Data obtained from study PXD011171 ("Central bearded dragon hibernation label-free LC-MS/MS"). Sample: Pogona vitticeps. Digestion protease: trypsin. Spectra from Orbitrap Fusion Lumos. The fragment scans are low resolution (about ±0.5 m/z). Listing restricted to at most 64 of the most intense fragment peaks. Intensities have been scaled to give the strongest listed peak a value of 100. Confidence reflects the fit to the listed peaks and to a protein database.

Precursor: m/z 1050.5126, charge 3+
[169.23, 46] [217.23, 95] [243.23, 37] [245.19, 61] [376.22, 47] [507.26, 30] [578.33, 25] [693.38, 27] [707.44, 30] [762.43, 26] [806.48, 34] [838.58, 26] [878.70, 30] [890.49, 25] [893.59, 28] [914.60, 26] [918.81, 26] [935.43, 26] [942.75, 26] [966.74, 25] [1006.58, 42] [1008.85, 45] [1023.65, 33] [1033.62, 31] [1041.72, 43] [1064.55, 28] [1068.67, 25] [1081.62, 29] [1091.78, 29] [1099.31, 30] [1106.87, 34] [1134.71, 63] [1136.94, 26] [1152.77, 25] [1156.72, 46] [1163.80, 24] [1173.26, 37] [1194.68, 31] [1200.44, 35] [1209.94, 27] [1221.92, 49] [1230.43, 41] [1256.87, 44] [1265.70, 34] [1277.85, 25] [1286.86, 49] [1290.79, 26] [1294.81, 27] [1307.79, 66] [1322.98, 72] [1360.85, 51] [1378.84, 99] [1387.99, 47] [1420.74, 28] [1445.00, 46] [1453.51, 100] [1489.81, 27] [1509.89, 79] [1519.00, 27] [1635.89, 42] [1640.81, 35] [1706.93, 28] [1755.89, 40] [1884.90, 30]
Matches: {"IMGEFEVAEQPEQKINKGADLLAMMDEL": "99%"}
Mods: none; Calculated monoisotopic mass: 3148.5131 Da; Precursor error: +0.9 ppm; Explained intensity: 46%; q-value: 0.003; Species: Pogona vitticeps; Residues the ladder does not order: G3-F5, P11-I15, N16-D20, L21-A23, D26-E27
Marked peaks: 1453.51 y26(2+), 1378.84 b25-18(2+), 217.23 a2, 1509.89 b27(2+), 1134.71 b10, 245.19 b2, 1286.86 y23(2+), 1387.99 b25(2+), 376.22 y3, 1008.85 y18(2+), 1256.87 b23(2+), 1041.72 b19-18(2+), 1006.58 b9, 806.48 b7, 707.44 b6, 1099.31 b20-18(2+), 507.26 y4, 1420.74 y13, 1519.00 y27(2+), 838.58 b23(3+), 1136.94 y20(2+), 935.43 y8, 1277.85 y23-18(2+), 578.33 b5, 1163.80 y21-18(2+)